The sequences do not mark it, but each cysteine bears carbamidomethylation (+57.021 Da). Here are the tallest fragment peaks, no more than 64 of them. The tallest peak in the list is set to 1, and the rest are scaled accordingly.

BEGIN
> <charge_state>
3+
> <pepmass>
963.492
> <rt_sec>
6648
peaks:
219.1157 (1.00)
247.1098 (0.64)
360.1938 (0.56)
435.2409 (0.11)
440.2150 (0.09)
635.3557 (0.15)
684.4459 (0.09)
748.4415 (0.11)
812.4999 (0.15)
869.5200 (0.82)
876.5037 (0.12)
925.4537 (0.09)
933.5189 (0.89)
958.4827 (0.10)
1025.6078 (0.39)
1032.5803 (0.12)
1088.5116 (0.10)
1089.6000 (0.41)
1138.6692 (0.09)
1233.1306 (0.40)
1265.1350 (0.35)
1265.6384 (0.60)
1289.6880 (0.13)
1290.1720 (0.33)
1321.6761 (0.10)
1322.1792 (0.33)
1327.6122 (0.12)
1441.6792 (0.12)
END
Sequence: M(ox)VIGNDTQGRPVTADDLGVGGALTVLM(ox)R
Est. probability: 0.90
Not ruled out: none
Modified residues: oxidation on M1 and oxidation on M27 | Molecular formula: C120H206N36O42S2 | Matched intensity: 83% | From protein: Formate--tetrahydrofolate ligase (CHLRE_13g566000v5, A0A2K3CZE0) | Position in protein: 290-317 | Precursor neutral mass: 2887.454 Da | Residues the ladder does not order: M1-V2, G4-R10, P11-L17, G21-A22, T24-V25, L26-R28
Peak assignments:
219.1157: a2
933.5189: y9
869.5200: y9-CH4SO
247.1098: b2
1265.6384: y25^2 13C
360.1938: b3
1089.6000: y11
1233.1306: y25-CH4SO^2
1025.6078: y11-CH4SO
1265.1350: y25^2
635.3557: y5
812.4999: y8-CH4SO
876.5037: y8
1032.5803: y10
748.4415: y6
435.2409: y3
1088.5116: b10
1321.6761: y26^2

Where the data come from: Derived from Chlamydomonas reinhardtii. Recorded for this sample: material: soluble secretome of mating gametes; extract: SDS-PAGE gel slice, tryptic digest. Peptides were generated by digestion with trypsin. Instrument used: Orbitrap Fusion.